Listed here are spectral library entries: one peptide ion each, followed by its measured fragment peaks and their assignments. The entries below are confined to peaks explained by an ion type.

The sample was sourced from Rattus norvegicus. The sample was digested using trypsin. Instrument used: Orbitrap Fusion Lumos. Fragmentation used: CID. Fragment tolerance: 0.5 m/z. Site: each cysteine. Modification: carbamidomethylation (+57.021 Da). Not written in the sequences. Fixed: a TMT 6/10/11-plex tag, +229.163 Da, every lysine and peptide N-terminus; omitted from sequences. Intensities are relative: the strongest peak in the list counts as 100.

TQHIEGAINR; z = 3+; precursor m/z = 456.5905
175.1[3] y(1)
289.3[3] y(2)
298.7[71] b(3)++
331.2[3] b(1)
355.3[41] b(4)++
386.7[9] y(7)++
402.3[7] y(3)
419.7[42] b(5)++
431.3[4] a(2)
441.3[4] b(2)-H2O
450.8[33] p-H2O+++
459.3[5] b(2)
473.2[5] y(4)
483.8[8] b(7)++
530.3[56] y(5)
531.3[8] y(5) iso1
568.3[3] a(3)
596.3[72] b(3)
659.3[100] y(6)
660.3[21] y(6) iso1
772.4[14] y(7)
773.3[3] y(7) iso1
ID confidence: 99%

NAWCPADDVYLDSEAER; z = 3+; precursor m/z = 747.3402
375.2[8] y(3)
541.3[12] y(9)++
580.4[35] b(8)++
591.4[25] y(5)
601.2[32] b(3)
602.3[9] b(3) iso1
629.7[100] b(9)++
706.2[54] y(6)
711.3[100] b(10)++
761.4[70] b(4)
767.8[29] b(11)++
819.4[52] y(7)
868.9[22] b(13)++
969.0[25] b(15)++
982.5[77] y(8)
983.4[11] y(8) iso1
1044.5[10] b(7)
1159.5[12] b(8)
1258.7[21] b(9)
ID confidence: 99%